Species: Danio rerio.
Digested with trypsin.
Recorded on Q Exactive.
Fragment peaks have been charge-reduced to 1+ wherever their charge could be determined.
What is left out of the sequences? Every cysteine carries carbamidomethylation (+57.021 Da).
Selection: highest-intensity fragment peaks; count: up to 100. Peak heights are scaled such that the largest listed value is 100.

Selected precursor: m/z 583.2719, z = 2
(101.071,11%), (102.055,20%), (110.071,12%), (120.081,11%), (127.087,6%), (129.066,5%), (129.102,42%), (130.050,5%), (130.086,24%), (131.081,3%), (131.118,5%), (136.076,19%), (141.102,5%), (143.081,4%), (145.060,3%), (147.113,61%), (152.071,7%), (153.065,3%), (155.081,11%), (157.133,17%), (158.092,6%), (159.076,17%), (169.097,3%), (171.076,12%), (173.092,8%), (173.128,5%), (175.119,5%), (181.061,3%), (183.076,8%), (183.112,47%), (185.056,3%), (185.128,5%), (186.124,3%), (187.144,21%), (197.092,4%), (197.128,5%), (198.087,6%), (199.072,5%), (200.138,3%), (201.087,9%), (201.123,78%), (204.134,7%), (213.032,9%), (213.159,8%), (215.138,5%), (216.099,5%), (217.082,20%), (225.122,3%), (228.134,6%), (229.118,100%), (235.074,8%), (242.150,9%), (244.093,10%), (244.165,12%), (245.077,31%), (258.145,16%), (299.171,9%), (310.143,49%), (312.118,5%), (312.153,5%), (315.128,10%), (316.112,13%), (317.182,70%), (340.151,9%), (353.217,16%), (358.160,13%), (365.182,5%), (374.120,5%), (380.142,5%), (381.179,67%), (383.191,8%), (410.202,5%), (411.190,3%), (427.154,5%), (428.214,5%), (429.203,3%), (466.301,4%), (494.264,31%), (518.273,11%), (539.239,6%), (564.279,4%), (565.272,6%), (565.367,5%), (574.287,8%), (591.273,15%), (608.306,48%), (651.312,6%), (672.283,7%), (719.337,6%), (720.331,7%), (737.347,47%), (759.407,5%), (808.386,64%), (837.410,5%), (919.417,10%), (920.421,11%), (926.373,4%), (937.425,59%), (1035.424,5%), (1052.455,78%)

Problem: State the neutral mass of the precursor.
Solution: (m/z − 1.00728) × 2 = 1164.529 Da.

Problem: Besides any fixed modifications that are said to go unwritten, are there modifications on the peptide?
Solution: Yes. The peptide carries the following: dioxidation on M9.

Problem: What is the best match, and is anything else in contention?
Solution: LDEAENLAM(+31.99)K
P(correct): 0.90

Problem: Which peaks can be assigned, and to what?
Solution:
229.118 → b2
201.123 → a2
1052.455 → y9
381.179 → y3
808.386 → y7
147.113 → y1
937.425 → y8
310.143 → y2
608.306 → y5
737.347 → y6
129.102 → y1-H2O
494.264 → y4
245.077 → internal-DE
130.086 → y1-NH3
217.082 → internal-DE-CO
102.055 → imm(E)
157.133 → internal-LA-CO
358.160 → b3
316.112 → internal-DEA
920.421 → y8-H2O M+1
919.417 → y8-H2O
244.093 → internal-EN
315.128 → internal-AEN
201.087 → internal-EA
299.171 → internal-NLA
340.151 → b3-H2O
183.076 → internal-EA-H2O
173.092 → internal-EA-CO
235.074 → internal-AM(+31.99)
672.283 → b6
228.134 → internal-NL
719.337 → y6-H2O
1035.424 → y9-NH3
185.128 → internal-LA
216.099 → internal-EN-CO
428.214 → internal-AENL
411.190 → b4-H2O
200.138 → internal-NL-CO

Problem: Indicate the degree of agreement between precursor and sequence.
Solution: Against the calculated m/z of 583.2739, the error is -3.4 ppm.

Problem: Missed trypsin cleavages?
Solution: Count: 0.